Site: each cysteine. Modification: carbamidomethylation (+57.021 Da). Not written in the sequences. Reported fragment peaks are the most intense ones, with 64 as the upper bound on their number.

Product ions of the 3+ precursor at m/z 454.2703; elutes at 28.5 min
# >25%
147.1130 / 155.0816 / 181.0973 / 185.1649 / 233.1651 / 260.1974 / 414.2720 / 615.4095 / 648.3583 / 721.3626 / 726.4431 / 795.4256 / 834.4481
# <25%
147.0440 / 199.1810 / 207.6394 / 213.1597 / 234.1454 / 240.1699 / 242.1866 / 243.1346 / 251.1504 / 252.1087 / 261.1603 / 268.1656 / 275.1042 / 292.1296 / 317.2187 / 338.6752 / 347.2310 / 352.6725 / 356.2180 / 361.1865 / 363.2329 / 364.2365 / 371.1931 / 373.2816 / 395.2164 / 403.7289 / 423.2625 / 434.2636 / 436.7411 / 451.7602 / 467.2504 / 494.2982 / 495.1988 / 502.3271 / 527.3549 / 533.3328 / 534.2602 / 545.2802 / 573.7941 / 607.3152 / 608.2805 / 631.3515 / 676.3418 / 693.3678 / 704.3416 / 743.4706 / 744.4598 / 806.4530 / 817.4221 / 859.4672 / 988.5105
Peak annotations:
mz,ion
147.11,y1
260.20,y2
317.22,y3
414.27,y4
207.64,y4++
527.35,y5
364.24,b3
607.32,b5
721.36,b6
361.19,b6++
834.45,b7
242.19,y2-H2O
704.34,b6-NH3
352.67,b6-NH3++
817.42,b7-NH3
199.18,a2
693.37,a6
806.45,a7
268.17,IPG internal
495.20,HNEN internal
Best hit: LLHNENIIPGIK 99%
Modifications: none
Chemical formula: C62H105N17O17
Monoisotopic mass: 1359.7874 Da
Error: +1.2 ppm
Matched intensity: 40%
Cleavages seen: 8 of 11
Cleavage: one end was not made by the enzyme

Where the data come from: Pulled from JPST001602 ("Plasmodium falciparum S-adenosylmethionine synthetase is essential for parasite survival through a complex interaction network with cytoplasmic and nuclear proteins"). Sample conditions: organism: Plasmodium falciparum; strain: NF54; extract: streptavidin pull-down of biotinylated proteins; method: nanoLC-MS/MS Orbitrap Exploris 480 DDA positive mode. Proteolysis was carried out with trypsin. Fragment ions were generated by HCD.